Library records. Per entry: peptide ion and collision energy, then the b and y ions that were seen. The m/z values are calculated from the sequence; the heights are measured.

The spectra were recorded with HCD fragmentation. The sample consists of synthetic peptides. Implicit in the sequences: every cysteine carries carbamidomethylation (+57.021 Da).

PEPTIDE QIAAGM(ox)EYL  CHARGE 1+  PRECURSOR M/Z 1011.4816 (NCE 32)
- 132.102=18.01 (y1)
- 242.150=63.96 (b2)
- 313.187=96.09 (b3)
- 384.224=32.30 (b4)
- 441.246=22.05 (b5)
- 571.243=100.00 (y4)
- 588.281=16.96 (b6)
- 628.265=10.14 (y5)
- 699.302=48.44 (y6)
- 717.324=26.78 (b7)
- 770.339=26.44 (y7)
- 880.387=7.81 (b8)

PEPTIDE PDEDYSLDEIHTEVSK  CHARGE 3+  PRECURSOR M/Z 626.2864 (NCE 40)
- 147.113=89.36 (y1)
- 213.087=100.00 (b2)
- 234.145=89.06 (y2)
- 333.213=26.56 (y3)
- 342.130=35.74 (b3)
- 350.685=22.69 (y6 2+)
- 407.227=5.94 (y7 2+)
- 457.157=66.70 (b4)
- 462.256=21.83 (y4)
- 529.262=9.36 (y9 2+)
- 563.304=49.00 (y5)
- 620.220=12.14 (b5)
- 629.320=7.66 (y11 2+)
- 700.362=52.00 (y6)
- 813.446=13.73 (y7)
- 942.489=11.37 (y8)
- 1057.516=20.42 (y9)
- 1170.600=6.61 (y10)
- 1257.632=11.28 (y11)

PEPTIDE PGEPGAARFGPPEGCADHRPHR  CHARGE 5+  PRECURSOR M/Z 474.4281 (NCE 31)
- 137.082=0.74 (y3 3+)
- 155.081=8.30 (b2)
- 175.119=9.76 (y1)
- 234.802=1.04 (y5 3+)
- 284.124=13.62 (b3)
- 296.823=0.94 (y7 3+)
- 350.167=0.93 (y8 3+)
- 351.699=47.44 (y5 2+)
- 368.690=3.41 (b8 2+)
- 369.174=4.25 (y9 3+)
- 381.177=1.71 (b4)
- 409.231=6.40 (y3)
- 438.198=4.02 (b5)
- 442.225=5.59 (b9 2+)
- 444.731=9.09 (y7 2+)
- 470.735=100.00 (b10 2+)
- 476.890=2.24 (y12 3+)
- 509.235=1.47 (b6)
- 519.262=10.42 (b11 2+)
- 524.746=8.47 (y8 2+)
- 553.257=37.65 (y9 2+)
- 617.778=13.05 (y10 2+)
- 632.309=1.80 (b13 2+)
- 644.312=2.48 (y17 3+)
- 663.319=2.82 (y18 3+)
- 666.305=18.03 (y11 2+)
- 695.670=2.52 (y19 3+)
- 702.391=3.74 (y5)
- 736.374=1.77 (b8)
- 940.464=1.54 (b10)

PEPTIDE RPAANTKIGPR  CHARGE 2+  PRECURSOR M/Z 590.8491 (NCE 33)
- 175.119=15.86 (y1)
- 329.193=9.70 (y3)
- 512.799=34.16 (y10 2+)
- 739.421=7.10 (b7)
- 852.505=9.70 (b8)
- 856.500=9.94 (y8)
- 909.526=10.30 (b9)
- 927.537=12.21 (y9)
- 1024.590=100.00 (y10)

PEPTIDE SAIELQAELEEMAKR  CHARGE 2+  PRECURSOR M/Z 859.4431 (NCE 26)
- 175.119=30.91 (y1)
- 272.160=24.66 (b3)
- 374.251=5.63 (y3)
- 401.203=77.00 (b4)
- 505.292=16.05 (y4)
- 514.287=34.18 (b5)
- 602.803=15.12 (y10 2+)
- 634.334=9.09 (y5)
- 642.346=23.50 (b6)
- 659.345=36.67 (y11 2+)
- 713.383=19.93 (b7)
- 723.867=41.09 (y12 2+)
- 763.377=21.95 (y6)
- 780.409=35.25 (y13 2+)
- 842.425=29.59 (b8)
- 876.461=47.63 (y7)
- 1005.503=48.00 (y8)
- 1076.541=100.00 (y9)
- 1204.599=67.72 (y10)
- 1317.683=35.01 (y11)
- 1446.726=8.43 (y12)

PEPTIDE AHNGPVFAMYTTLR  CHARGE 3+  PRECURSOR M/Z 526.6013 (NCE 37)
- 175.119=25.83 (y1)
- 209.103=17.93 (b2)
- 239.114=3.78 (b5 2+)
- 288.203=7.49 (y2)
- 288.648=0.94 (b6 2+)
- 323.146=9.26 (b3)
- 327.184=0.67 (y5 2+)
- 362.182=2.85 (b7 2+)
- 380.168=17.00 (b4)
- 389.251=19.91 (y3)
- 392.705=0.68 (y6 2+)
- 397.701=2.43 (b8 2+)
- 477.220=2.84 (b5)
- 490.298=68.07 (y4)
- 576.289=45.09 (b6)
- 653.362=100.00 (y5)
- 723.357=26.00 (b7)
- 784.402=54.05 (y6)
- 794.394=26.76 (b8)
- 855.439=31.96 (y7)
- 925.435=6.02 (b9)
- 1002.508=7.54 (y8)

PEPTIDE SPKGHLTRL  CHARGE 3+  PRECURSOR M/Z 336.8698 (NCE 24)
- 157.097=26.17 (b3 2+)
- 185.092=10.84 (b2)
- 251.671=11.39 (y4 2+)
- 254.137=44.10 (b5 2+)
- 288.203=8.05 (y2)
- 320.200=9.85 (y5 2+)
- 348.711=20.79 (y6 2+)
- 389.251=93.65 (y3)
- 412.759=93.88 (y7 2+)
- 461.285=100.00 (y8 2+)
- 502.335=67.72 (y4)
- 507.267=41.99 (b5)
- 696.415=20.98 (y6)

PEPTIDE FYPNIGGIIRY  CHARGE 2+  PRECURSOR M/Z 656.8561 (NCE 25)
- 182.081=0.25 (y1)
- 311.139=8.25 (b2)
- 338.182=1.45 (y2)
- 396.242=0.04 (y7 2+)
- 408.192=0.26 (b3)
- 451.266=1.37 (y3)
- 453.264=0.11 (y8 2+)
- 501.790=100.00 (y9 2+)
- 522.235=0.56 (b4)
- 564.350=0.47 (y4)
- 566.319=0.38 (b10 2+)
- 583.322=3.61 (y10 2+)
- 621.372=1.98 (y5)
- 635.319=1.57 (b5)
- 678.393=10.54 (y6)
- 692.340=0.28 (b6)
- 749.362=0.04 (b7)
- 791.477=3.28 (y7)
- 862.446=0.11 (b8)
- 905.520=2.17 (y8)
- 975.530=0.13 (b9)
- 1002.573=17.08 (y9)
- 1165.636=0.15 (y10)

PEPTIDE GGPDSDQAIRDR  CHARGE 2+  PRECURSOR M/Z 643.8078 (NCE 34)
- 115.050=1.05 (b2)
- 175.119=50.15 (y1)
- 212.103=3.70 (b3)
- 290.146=7.90 (y2)
- 327.130=5.27 (b4)
- 379.717=92.63 (y6 2+)
- 414.162=2.70 (b5)
- 437.230=4.64 (y7 2+)
- 446.247=1.32 (y3)
- 480.746=100.00 (y8 2+)
- 529.189=4.52 (b6)
- 538.260=1.28 (y9 2+)
- 559.331=1.44 (y4)
- 586.786=16.37 (y10 2+)
- 615.297=6.61 (y11 2+)
- 630.368=2.75 (y5)
- 657.247=1.08 (b7)
- 728.285=1.86 (b8)
- 758.427=5.67 (y6)
- 841.369=1.19 (b9)
- 873.454=1.32 (y7)
- 960.486=1.04 (y8)
- 997.470=2.32 (b10)
- 1075.513=0.69 (y9)
- 1112.497=21.69 (b11)

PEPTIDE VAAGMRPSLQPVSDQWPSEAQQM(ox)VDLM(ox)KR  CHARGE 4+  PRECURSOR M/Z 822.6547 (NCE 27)
- 171.113=32.67 (b2)
- 175.119=7.73 (y1)
- 242.150=8.57 (b3)
- 299.171=2.33 (b4)
- 303.214=2.30 (y2)
- 442.245=3.80 (b9 2+)
- 506.274=24.90 (b10 2+)
- 522.253=7.21 (y13 3+)
- 554.800=17.27 (b11 2+)
- 563.333=5.90 (y4)
- 584.280=2.95 (y14 3+)
- 604.334=8.05 (b12 2+)
- 626.313=3.63 (y10 2+)
- 647.850=3.91 (b13 2+)
- 678.360=5.47 (y5)
- 705.364=2.62 (b14 2+)
- 734.350=5.58 (y12 2+)
- 759.693=27.59 (y19 3+)
- 769.393=4.18 (b15 2+)
- 782.877=100.00 (y13 2+)
- 862.433=9.83 (b16 2+)
- 875.916=26.49 (y14 2+)
- 883.482=20.28 (b9)
- 924.464=3.78 (y7)
- 939.945=8.42 (y15 2+)
- 997.459=13.90 (y16 2+)
- 1011.540=70.26 (b10)
- 1016.156=6.93 (y26 3+)
- 1039.835=17.63 (y27 3+)
- 1040.975=39.38 (y17 2+)
- 1052.523=5.03 (y8)
- 1063.514=8.58 (y28 3+)
- 1139.036=37.33 (y19 2+)
- 1564.746=5.46 (y13)

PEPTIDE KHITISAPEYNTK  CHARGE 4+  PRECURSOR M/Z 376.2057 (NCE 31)
- 127.087=0.54 (b3 3+)
- 147.113=18.54 (y1)
- 240.650=0.58 (b4 2+)
- 248.160=22.58 (y2)
- 251.154=2.67 (b7 3+)
- 263.137=0.45 (y4 2+)
- 266.161=2.69 (b2)
- 340.708=1.81 (b6 2+)
- 362.203=16.58 (y3)
- 376.185=100.00 (y6 2+)
- 379.245=1.77 (b3)
- 480.293=2.35 (b4)
- 525.267=56.20 (y4)
- 593.377=0.61 (b5)
- 654.309=75.88 (y5)
- 680.409=2.30 (b6)
- 751.446=1.81 (b7)